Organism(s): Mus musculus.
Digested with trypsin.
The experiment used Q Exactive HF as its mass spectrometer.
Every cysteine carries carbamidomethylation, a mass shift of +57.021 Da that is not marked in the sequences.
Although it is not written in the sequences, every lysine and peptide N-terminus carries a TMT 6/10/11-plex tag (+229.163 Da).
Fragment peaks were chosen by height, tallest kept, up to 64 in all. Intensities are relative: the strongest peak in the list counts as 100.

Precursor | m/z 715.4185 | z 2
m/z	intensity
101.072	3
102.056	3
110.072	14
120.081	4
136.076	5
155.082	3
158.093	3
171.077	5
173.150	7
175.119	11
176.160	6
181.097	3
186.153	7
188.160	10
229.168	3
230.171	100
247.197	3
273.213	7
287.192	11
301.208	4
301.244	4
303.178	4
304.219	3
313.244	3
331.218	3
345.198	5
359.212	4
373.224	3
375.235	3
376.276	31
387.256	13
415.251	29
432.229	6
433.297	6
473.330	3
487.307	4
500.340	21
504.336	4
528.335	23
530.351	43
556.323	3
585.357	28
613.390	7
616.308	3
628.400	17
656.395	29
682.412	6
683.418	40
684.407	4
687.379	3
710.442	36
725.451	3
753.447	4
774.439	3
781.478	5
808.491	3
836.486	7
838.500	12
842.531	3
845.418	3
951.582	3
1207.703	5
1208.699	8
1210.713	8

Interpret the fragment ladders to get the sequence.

The precursor at m/z 715.4185, charge 2+, has a neutral mass of 1428.822 Da.

Starting from water plus a proton (19.018), the y series reads from the C-terminus:
y1 376.276: +357.258 = K(+229.16)
y2 433.297: +57.021 = G
y3 530.351: +97.054 = P
y5 774.439: +244.088 = maybe D + E, or M(+15.99) + P; order not shown
How far from the last y ion to MH+? 655.39 = a gap of unknown composition

The b ladder begins at 1.007 (a proton) and is read from the N-terminus:
b1 287.192: +286.185 = G with the terminal +229.16
b2 415.251: +128.059 = Q
b3 528.335: +113.084 = L/I
b4 585.357: +57.022 = G
b5 656.395: +71.038 = A
b6 753.447: +97.052 = P

Across the two ladders, b 753.447 to the complement of y 530.351: 147.04 = M(+15.99)

So the match is GQIGAPM(+15.99)PGK, and its mass works out to 1428.816 Da. The steps do not tell L from I, so the letters chosen there are not shown by the ladders.

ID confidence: 0.99
Peak labels: 101.072 Imm-Q, 230.171 intact tag, 287.192 b1, 376.276 y1, 387.256 a2, 415.251 b2, 433.297 y2, 500.340 a3, 528.335 b3, 530.351 y3, 585.357 b4, 613.390 y4-CH4SO, 628.400 a5, 656.395 b5, 683.418 prec-CH4SO++, 710.442 y5-CH4SO, 725.451 a6, 753.447 b6, 774.439 y5, 781.478 y6-CH4SO, 836.486 b7-CH4SO, 838.500 y7-CH4SO, 951.582 y8-CH4SO